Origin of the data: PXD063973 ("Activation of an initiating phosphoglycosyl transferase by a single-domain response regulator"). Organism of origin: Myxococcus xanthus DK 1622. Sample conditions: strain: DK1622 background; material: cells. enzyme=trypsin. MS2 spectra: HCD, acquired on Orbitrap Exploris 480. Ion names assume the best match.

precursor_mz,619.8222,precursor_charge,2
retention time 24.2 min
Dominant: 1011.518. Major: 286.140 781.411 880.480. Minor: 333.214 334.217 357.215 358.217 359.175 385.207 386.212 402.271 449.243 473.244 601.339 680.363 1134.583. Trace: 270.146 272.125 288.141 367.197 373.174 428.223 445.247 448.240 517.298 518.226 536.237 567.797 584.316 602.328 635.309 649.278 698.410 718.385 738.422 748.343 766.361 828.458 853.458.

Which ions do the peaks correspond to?
| m/z | ion |
|---|---|
| 272.125 | internal-DGV |
| 359.175 | b3 |
| 402.271 | y4 |
| 445.247 | internal-IMVT |
| 517.298 | y5 |
| 680.363 | y6 |
| 781.411 | y7 |
| 880.480 | y8 |
| 1011.518 | y9 |

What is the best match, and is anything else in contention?
NIMVTYDGVVK, probability 0.90

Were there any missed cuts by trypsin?
No.

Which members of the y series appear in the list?
y4, y5, y6, y7, y8 and y9.

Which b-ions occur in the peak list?
b3.